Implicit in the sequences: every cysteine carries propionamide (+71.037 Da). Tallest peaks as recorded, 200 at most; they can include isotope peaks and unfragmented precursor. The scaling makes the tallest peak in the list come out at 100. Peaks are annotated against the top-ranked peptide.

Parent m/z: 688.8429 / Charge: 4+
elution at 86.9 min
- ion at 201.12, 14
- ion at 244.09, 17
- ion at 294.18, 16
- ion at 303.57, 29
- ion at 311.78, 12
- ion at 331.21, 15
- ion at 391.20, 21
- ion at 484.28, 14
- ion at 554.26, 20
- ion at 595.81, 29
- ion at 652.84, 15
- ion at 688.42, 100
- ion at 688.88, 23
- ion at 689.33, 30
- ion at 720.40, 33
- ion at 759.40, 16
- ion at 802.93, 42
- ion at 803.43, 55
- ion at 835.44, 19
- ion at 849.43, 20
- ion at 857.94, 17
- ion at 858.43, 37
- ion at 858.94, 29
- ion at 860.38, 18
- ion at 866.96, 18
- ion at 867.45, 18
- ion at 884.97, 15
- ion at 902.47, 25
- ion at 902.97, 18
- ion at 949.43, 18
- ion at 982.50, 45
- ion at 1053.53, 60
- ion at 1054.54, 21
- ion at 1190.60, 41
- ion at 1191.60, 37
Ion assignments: y3 +GVR (331.21), y6 +EFL (720.40), y7 +D (835.44), y8 +F (982.50), y9 +A (1053.53), y10 +H (1190.60), y10^2 (595.81), y13^2 +TIL (759.40), y14^2 +S (802.93), y15^2 +Q (866.96), y16^2 +A (902.47), b10 (949.43), y15-H2O^2 (857.94), y15-NH3^2 (858.43), b9-H2O (860.38), int LS (201.12), y14^2+i (803.43), y16^2+i (902.97), y10+i (1191.60)
Putative peptide: EPLSYSGGSAAQSTILHAFDEFLGVR
Est. probability: 90%
Runners-up: none
PTMs: none | Monoisotopic mass: 2751.3504 Da | Precursor error: -2.9 ppm | Share of listed intensity explained: 58% | Protein match: Indoleamine 2,3-dioxygenase 2 (IDO2, E1BPE1) | Observed mass: 2751.342 Da | Order not shown by the fragments: E1-A10, T14-L16, E21-L23, G24-R26

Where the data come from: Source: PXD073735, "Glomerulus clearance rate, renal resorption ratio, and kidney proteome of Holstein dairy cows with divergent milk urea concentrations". Sample species: Bos taurus. Sample details: strain: German Holstein; material: kidney cortex and medulla; medium: total mixed ration, 15% crude protein. Proteolysis: trypsin. Analysis was carried out on Q Exactive HF.